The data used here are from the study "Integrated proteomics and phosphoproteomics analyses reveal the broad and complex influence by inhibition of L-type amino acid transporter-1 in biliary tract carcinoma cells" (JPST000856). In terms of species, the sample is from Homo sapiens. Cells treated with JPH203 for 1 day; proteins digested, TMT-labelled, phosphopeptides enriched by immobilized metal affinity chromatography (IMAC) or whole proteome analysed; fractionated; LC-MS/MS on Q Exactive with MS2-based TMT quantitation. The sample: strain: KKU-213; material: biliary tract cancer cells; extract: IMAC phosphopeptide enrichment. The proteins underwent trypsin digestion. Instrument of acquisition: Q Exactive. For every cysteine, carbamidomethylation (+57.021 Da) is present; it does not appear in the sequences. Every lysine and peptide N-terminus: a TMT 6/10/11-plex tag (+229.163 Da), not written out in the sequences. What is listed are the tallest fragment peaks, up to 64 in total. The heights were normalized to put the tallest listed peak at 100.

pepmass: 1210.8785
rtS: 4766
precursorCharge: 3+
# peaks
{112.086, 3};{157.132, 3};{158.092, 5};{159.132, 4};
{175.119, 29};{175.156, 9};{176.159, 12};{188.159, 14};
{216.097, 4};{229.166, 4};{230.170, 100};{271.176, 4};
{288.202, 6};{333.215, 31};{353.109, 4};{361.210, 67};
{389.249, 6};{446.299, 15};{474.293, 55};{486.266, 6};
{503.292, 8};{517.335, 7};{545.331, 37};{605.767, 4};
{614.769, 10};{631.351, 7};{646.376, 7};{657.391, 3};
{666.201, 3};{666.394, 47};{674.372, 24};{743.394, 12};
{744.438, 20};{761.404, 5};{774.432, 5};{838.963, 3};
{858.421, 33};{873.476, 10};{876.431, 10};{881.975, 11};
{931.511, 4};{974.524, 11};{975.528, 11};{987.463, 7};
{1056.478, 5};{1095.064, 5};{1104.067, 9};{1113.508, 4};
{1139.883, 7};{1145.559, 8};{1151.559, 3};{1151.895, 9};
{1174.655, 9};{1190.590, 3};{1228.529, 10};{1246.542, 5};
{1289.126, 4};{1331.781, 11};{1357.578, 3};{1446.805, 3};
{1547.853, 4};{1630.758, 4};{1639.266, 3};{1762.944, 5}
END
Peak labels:
y1+ +R: 175.119
y2+ +L: 288.202
y3+ +T: 389.249
y4+ +N: 503.292
y5+ +Q: 631.351
y6+ +L: 744.438
y7+ +E: 873.476
y8+ +T: 974.524
y9+ +K: 1331.781
y9++: 666.394
y10+ +D: 1446.805
y11+ +T: 1547.853
y11++: 774.432
y13+ +SQ: 1762.944
y13++: 881.975
y14++ +V: 931.511
b1+ +M: 361.210
b2+ +L: 474.293
b3+ +A: 545.331
b4+ +E: 674.372
b5+ +S: 761.404
b6+ +D: 876.431
y1-NH3+: 158.092
y2-NH3+: 271.176
y4-NH3+: 486.266
y9-H2O++: 657.391
y17-H3PO4++: 1095.064
b5-H2O+: 743.394
b6-H2O+: 858.421
b7-H2O+: 987.463
b10-H3PO4+: 1246.542
a1+: 333.215
a2+: 446.299
a3+: 517.335
a4+: 646.376
internal SQ: 216.097
imm(R-NH3): 112.086
intact tag: 230.170
y8+ isotope: 975.528
ID: MLAESDES[+79.9663]GDEES[+79.9663]VSQTDKTELQNTLR
Match confidence: 85%
Not ruled out: MLAES[+79.9663]DESGDEES[+79.9663]VSQTDKTELQNTLR (confidence 10%)
Calculated mass: 3629.6099 Da | Error: +1.0 ppm | Matched intensity: 81% | Backbone bonds with an ion: 19 of 26 | Species: Homo sapiens | Measured neutral mass: 3629.614 Da | Stretches of unproven order: E7-S13, S15-Q16